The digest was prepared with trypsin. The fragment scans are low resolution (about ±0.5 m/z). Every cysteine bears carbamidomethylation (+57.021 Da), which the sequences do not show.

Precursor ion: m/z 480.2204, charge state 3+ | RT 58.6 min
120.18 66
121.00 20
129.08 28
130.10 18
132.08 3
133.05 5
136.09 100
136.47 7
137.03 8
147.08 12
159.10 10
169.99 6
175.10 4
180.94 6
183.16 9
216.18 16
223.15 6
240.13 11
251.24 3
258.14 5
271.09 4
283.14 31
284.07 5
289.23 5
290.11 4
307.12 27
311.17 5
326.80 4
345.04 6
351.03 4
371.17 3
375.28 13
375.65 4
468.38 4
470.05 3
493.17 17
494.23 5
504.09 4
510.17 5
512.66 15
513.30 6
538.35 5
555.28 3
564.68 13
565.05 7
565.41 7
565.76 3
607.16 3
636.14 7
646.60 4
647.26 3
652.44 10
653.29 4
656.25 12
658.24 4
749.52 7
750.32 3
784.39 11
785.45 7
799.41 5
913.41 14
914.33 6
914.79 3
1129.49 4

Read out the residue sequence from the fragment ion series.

With m/z 480.2204 and charge 3+, the precursor has a neutral mass of 1437.639 Da.

For the y series, read from the C-terminus and start from water plus a proton (19.018):
y1 147.08: +128.06 = K/Q
y2 307.12: +160.04 = C(+57.02)
y3 493.17: +186.05 = W
y4 656.25: +163.08 = Y
y5 784.39: +128.14 = K/Q
y6 913.41: +129.02 = E
MH+ minus the last y ion: 525.24 = a gap (residues unknown)

From these steps alone: {525.24}E(K/Q)YWC(K/Q).

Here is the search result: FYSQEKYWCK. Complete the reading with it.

FYSQ weighs 525.222, for the gap of 525.24.
Its calculated mass is 1437.639 Da, and the precursor gives 1437.639.

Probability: 99%
Fragment assignments: 120.18 immonium F; 129.08 y1-H2O; 136.09 immonium Y; 147.08 y1; 159.10 immonium W; 283.14 a2; 307.12 y2; 311.17 b2; 493.17 y3; 494.23 y3 M+1; 512.66 y7-NH3++ or y7-H2O++; 564.68 y8++; 656.25 y4; 784.39 y5; 913.41 y6; 914.33 y6 M+1